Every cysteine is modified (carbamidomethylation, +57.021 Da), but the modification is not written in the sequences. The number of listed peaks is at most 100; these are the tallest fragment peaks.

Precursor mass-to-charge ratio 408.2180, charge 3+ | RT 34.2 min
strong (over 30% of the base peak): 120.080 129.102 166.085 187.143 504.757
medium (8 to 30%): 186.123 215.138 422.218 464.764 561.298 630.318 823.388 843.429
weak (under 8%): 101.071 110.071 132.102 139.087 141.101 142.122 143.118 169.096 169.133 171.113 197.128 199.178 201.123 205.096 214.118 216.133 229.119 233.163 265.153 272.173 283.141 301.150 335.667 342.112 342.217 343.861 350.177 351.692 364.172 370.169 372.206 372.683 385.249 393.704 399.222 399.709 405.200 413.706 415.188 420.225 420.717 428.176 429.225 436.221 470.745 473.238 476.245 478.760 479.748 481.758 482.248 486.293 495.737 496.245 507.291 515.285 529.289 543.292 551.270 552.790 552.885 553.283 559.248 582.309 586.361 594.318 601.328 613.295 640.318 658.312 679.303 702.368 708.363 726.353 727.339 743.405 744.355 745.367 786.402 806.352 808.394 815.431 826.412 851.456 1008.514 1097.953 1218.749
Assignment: TLGKDNSKNVF - 99%
Chemical formula: C53H87N15O18; Theoretical neutral mass: 1221.6354 Da; Error: -2.6 ppm; Explained intensity: 56%; Protein match: Serpin B6 (SERPINB6, P35237); Position in protein: 18-28; Neutral mass: 1221.632 Da; Residues whose order the peaks leave open: K8-N9
Identified fragments: 120.080 is immonium F; 143.118 is int(LG-CO); 166.085 is y1; 171.113 is int(LG); 186.123 is int(GK); 187.143 is a2; 197.128 is b2-H2O; 214.118 is int(NV); 215.138 is b2; 216.133 is int(SK); 265.153 is y2; 301.150 is int(GKD); 415.188 is int(GKDN); 470.745 is b9-H2O++; 476.245 is y8++; 479.748 is b9++; 496.245 is y9-NH3++; 504.757 is y9++; 507.291 is y4; 515.285 is b5; 529.289 is b10++; 552.790 is y10-NH3++; 561.298 is y10++; 594.318 is y5; 708.363 is y6; 823.388 is y7; 1008.514 is y9

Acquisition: The sample was sourced from Homo sapiens. Fragment ions were generated by HCD.